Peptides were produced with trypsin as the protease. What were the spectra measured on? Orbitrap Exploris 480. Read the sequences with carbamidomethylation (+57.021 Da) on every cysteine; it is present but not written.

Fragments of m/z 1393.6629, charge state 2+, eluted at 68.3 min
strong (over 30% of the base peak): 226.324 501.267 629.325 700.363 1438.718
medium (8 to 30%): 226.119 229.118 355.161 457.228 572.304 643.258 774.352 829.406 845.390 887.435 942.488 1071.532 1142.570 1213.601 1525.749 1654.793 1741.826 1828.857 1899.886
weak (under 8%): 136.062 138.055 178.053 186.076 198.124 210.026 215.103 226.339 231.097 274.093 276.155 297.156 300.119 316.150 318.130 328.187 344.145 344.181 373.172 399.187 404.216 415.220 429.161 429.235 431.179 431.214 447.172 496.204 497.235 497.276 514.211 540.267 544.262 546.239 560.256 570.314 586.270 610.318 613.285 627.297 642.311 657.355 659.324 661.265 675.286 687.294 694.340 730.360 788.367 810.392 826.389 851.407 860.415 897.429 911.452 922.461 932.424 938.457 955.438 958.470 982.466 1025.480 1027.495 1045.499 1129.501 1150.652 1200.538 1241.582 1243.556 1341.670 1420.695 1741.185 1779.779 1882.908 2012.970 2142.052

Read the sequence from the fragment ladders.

The precursor is at m/z 1393.6629, its charge is 2+, and its neutral mass is 2785.311 Da.

y ions read from the C-terminal end; the starting point is water plus a proton (19.018):
y2 276.155: +257.137 = a gap consistent with E + K, or R + T
y3 404.216: +128.061 = Q
y4 501.267: +97.051 = P
y5 572.304: +71.037 = A
y6 629.325: +57.021 = G
y7 700.363: +71.038 = A
y8 829.406: +129.043 = E
y9 942.488: +113.082 = L/I
y10 1071.532: +129.044 = E
y11 1142.570: +71.038 = A
y12 1213.601: +71.031 = A
y13 1341.670: +128.069 = Q
y14 1438.718: +97.048 = P
y15 1525.749: +87.031 = S
y16 1654.793: +129.044 = E
y17 1741.826: +87.033 = S
y18 1828.857: +87.031 = S
y19 1899.886: +71.029 = A
y20 2012.970: +113.084 = L/I
Going from the last y ion to the whole peptide (MH+): 773.35 = unidentified residues

Take a proton (1.007) as the start and read the b series from the N-terminus:
b2 229.118: +228.111 = a gap consistent with D + L/I, or E + V, or M + P
b3 328.187: +99.069 = V
b4 457.228: +129.041 = E
b5 544.262: +87.034 = S
b7 774.352: +230.090 = a gap consistent with E + T, or M + V
b8 887.435: +113.083 = L/I
b9 958.470: +71.035 = A
b10 1045.499: +87.029 = S

Partial sequence: [gap 228.111]VES[gap 230.090]LASSESPQAAELEAGAPQ[gap 257.137]. L is written for L/I.

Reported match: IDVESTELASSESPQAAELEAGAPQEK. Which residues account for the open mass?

ID weighs 228.111, for the gap of 228.111.
TE weighs 230.090, for the gap of 230.090.
EK weighs 257.138, for the gap of 257.137.
The whole peptide comes to 2785.314 Da, against 2785.311 measured.

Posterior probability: 0.99
Labelled peaks:
  276.155 y2
  404.216 y3
  501.267 y4
  572.304 y5
  629.325 y6
  700.363 y7
  829.406 y8
  942.488 y9
  1071.532 y10
  1142.570 y11
  1213.601 y12
  1341.670 y13
  1438.718 y14
  1525.749 y15
  1654.793 y16
  1741.826 y17
  1828.857 y18
  1899.886 y19
  2012.970 y20
  229.118 b2
  328.187 b3
  457.228 b4
  544.262 b5
  774.352 b7
  887.435 b8
  958.470 b9
  1045.499 b10
  1420.695 y14-H2O
  627.297 b6-H2O
  1027.495 b10-H2O
  429.235 a4
  198.124 internal PQ-CO
  215.103 internal DV
  226.119 internal PQ
  231.097 internal TE
  297.156 internal PQA
  300.119 internal EST-H2O
  316.150 internal VES
  318.130 internal EST
  344.145 internal DVE
  344.181 internal TEL
  355.161 internal PQE
  415.220 internal TELA
  431.179 internal DVES
  431.214 internal STEL
  447.172 internal ESTE
  497.235 internal PQAAE
  610.318 internal PQAAEL